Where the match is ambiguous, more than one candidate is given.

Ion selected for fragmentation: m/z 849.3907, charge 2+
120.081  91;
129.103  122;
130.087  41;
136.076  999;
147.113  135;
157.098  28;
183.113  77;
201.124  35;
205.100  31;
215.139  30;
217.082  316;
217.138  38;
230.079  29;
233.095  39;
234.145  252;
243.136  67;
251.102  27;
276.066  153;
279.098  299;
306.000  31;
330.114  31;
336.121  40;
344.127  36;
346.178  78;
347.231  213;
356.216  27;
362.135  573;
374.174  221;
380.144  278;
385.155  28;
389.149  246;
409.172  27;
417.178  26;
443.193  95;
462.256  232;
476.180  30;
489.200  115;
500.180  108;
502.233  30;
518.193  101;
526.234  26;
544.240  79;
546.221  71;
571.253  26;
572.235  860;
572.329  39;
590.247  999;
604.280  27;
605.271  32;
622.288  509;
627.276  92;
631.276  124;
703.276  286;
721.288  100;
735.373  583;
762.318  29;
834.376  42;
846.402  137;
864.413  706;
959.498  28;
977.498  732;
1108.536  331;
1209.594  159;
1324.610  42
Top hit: [Gln->pyro-Glu]-QVYDTMLEIC[Carbamidomethyl]DLSK
Match probability: 99%
Close rivals: -
Formula: C73H116N16O26S2
Calculated monoisotopic mass: 1696.7688 Da
Mass error: -1.2 ppm
Share of listed intensity explained: 90%
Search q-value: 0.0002
Source protein: Glycine--tRNA ligase beta subunit (glyS, Q182B8)
Position in protein: 671-684
Observed mass: 1696.767 Da
Order not fixed by the main ion series: Q1-Y3
Fragment ions: 147.11 -> y1 +K | 234.15 -> y2 +S | 347.23 -> y3 +L | 462.26 -> y4 +D | 622.29 -> y5 +C[Carbamidomethyl] | 735.37 -> y6 +I | 864.41 -> y7 +E | 977.50 -> y8 +L | 1108.54 -> y9 +M | 1209.59 -> y10 +T | 1324.61 -> y11 +D | 374.17 -> b3 +[Gln->pyro-Glu]-QVY | 489.20 -> b4 +D | 590.25 -> b5 +T | 721.29 -> b6 +M | 834.38 -> b7 +L | 129.10 -> y1-18 | 130.09 -> y1-17 | 604.28 -> y5-18 | 846.40 -> y7-18 | 959.50 -> y8-18 | 572.24 -> b5-18 | 703.28 -> b6-18 | 183.11 -> a2 | 346.18 -> a3 | 201.12 -> int LS | 205.10 -> int TM-28 | 215.14 -> int LE-28 | 217.08 -> int DT | 233.10 -> int TM | 243.14 -> int LE | 251.10 -> int YD-28 | 276.07 -> int C[Carbamidomethyl]D | 279.10 -> int YD | 362.14 -> int YDT-18 | 380.14 -> int YDT | 389.15 -> int IC[Carbamidomethyl]D | 476.18 -> int C[Carbamidomethyl]DLS | 502.23 -> int IC[Carbamidomethyl]DL | 518.19 -> int EIC[Carbamidomethyl]D | 136.08 -> Imm-Y

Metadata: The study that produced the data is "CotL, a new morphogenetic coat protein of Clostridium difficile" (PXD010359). The sample was prepared from Clostridioides difficile 630. Recorded for this sample: strain: 630; material: spores; extract: total spore proteins, urea 8 M. Enzymatic digestion was performed using trypsin. The spectra come from Q Exactive HF, and fragmentation was by HCD.